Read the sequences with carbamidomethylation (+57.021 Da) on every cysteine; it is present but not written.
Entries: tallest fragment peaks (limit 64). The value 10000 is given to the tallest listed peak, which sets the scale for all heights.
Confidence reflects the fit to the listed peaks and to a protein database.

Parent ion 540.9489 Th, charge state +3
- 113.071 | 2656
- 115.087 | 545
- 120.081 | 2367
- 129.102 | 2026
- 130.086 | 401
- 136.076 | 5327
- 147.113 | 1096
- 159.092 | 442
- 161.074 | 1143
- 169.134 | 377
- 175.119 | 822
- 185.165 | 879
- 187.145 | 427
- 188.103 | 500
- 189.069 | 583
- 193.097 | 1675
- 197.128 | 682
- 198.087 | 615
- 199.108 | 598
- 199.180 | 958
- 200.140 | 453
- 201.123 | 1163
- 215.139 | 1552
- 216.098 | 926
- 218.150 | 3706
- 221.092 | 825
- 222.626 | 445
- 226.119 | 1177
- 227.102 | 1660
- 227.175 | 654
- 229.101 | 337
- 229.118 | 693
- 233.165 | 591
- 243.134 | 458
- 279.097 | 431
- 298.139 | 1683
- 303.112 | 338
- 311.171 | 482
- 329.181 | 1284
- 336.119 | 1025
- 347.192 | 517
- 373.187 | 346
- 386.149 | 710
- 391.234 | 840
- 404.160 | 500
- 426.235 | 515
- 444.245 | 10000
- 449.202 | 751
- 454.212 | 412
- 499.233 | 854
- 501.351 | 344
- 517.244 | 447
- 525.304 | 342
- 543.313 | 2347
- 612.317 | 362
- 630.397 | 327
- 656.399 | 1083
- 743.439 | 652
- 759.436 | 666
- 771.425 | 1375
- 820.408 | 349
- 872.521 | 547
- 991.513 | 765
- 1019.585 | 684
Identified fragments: 147.11 [y1 +K]; 218.15 [y2 +A]; 347.19 [y3 +E]; 444.25 [y4 +P]; 222.63 [y4^2+]; 543.31 [y5 +V]; 656.40 [y6 +L]; 771.43 [y7 +D]; 991.51 [y9 +GY]; 189.07 [b2 +GM]; 303.11 [b3 +N]; 404.16 [b4 +T]; 517.24 [b5 +L]; 129.10 [y1-H2O]; 130.09 [y1-NH3]; 200.14 [y2-H2O]; 201.12 [y2-NH3]; 329.18 [y3-H2O]; 426.24 [y4-H2O]; 525.30 [y5-H2O]; 386.15 [b4-H2O]; 499.23 [b5-H2O]; 612.32 [b6-H2O]; 161.07 [a2]; 169.13 [int(VP-CO)]; 187.15 [int(TL-CO)]; 188.10 [int(NT-CO)]; 193.10 [int(GY-CO)]; 197.13 [int(VP)]; 198.09 [int(NT-H2O)]; 199.11 [int(PE-CO)]; 199.18 [int(LI-CO)]; 215.14 [int(TL)]; 216.10 [int(NT)]; 221.09 [int(GY)]; 227.10 [int(PE)]; 227.18 [int(LI)]; 229.12 [int(DL)]; 279.10 [int(YD)]; 298.14 [int(PEA)]; 336.12 [int(GYD)]; 449.20 [int(IGYD)]; 136.08 [immonium Y]
Peptide call: GMNTLIGYDLVPEAK (confident)
Theoretical neutral mass: 1619.8229 Da
Precursor error: +1.2 ppm
Protein match: Cytochrome c oxidase subunit 5A, mitochondrial (LOC127352107, A0A8C4NX19)
Residues: 76-90
Taxon: Dicentrarchus labrax
Measured neutral mass: 1619.825 Da
Residues the ladder does not order: G1-M2, G7-Y8
Probably co-isolated: EIMPQFLEEVVKR, charge 3, m/z 539.96; its peaks: 175.12 [y1]; 243.13 [b2]; 501.35 [y4]; 630.40 [y5]; 759.44 [y6]; 872.52 [y7]; 1019.59 [y8]

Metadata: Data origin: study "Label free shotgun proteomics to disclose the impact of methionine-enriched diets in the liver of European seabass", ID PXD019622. The analysed material came from Dicentrarchus labrax. Sample details: material: liver; time: 85 days of feeding. Enzyme used for proteolysis: trypsin. The peptides were measured on Q Exactive.